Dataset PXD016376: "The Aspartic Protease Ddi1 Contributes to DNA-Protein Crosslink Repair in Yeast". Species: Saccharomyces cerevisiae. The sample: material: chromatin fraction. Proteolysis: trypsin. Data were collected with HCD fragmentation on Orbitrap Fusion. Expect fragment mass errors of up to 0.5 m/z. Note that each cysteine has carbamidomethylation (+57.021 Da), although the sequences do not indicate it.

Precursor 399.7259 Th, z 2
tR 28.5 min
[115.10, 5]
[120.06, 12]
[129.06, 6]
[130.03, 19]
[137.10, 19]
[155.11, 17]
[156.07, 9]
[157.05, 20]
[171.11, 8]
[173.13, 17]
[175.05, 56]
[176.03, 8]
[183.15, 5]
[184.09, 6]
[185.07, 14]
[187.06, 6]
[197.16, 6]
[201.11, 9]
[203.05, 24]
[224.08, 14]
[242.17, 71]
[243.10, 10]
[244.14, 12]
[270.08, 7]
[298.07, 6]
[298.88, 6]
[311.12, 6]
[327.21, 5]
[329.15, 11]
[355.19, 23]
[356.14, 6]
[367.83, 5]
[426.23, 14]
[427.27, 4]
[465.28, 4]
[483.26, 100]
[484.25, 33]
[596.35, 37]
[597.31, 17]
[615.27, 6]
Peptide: DSLGALSK(+8)
Posterior probability: 99%
Chemical formula: C27[13C]6H59N7[15N]2O13
Error: -0.2 ppm
Measured neutral mass: 797.437 Da
Peak assignments:
y1-H2O: 137.10
y1: 155.11
a2: 175.05
b2-H2O: 185.07
b2: 203.05
y2-H2O: 224.08
y2: 242.17
b3-H2O: 298.07
y6^2: 298.88
y3: 355.19
y4: 426.23
y4+i: 427.27
y5-H2O: 465.28
y5: 483.26
y5+i: 484.25
y6: 596.35
y6+i: 597.31